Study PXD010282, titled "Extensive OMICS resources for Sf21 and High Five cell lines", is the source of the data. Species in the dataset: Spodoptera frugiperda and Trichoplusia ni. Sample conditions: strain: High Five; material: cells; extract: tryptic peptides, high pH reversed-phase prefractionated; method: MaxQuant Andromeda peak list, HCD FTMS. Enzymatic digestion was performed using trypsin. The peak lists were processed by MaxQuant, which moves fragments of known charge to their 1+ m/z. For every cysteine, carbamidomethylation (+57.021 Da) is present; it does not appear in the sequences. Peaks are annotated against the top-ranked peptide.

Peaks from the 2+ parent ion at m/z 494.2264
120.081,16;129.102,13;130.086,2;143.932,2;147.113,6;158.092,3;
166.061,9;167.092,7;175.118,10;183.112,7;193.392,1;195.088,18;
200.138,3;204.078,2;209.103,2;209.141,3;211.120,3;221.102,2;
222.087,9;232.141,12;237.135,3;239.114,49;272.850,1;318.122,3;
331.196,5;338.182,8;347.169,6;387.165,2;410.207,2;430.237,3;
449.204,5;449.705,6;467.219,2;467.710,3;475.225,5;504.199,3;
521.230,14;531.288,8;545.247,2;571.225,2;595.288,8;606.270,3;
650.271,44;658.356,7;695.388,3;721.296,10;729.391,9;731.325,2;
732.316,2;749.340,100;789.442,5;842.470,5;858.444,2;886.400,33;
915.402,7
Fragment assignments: 175.12 is y1 +R, 521.23 is y3 +WC, 650.27 is y4 +E, 749.34 is y5 +V, 886.40 is y6 +H, 239.11 is b2 +TH, 338.18 is b3 +V, 467.22 is b4 +E, 158.09 is y1-NH3, 318.12 is y2-NH3, 504.20 is y3-NH3, 731.33 is y5-H2O, 732.32 is y5-NH3, 221.10 is b2-H2O, 211.12 is a2, 209.14 is internal HV-CO, 237.14 is internal HV
Top candidate: THVEWCR
Probability correct: 0.99
Monoisotopic mass: 986.4392 Da | Precursor error: -1.0 ppm | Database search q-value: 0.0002 | Neutral mass: 986.438 Da | Order not shown by the fragments: W5-C6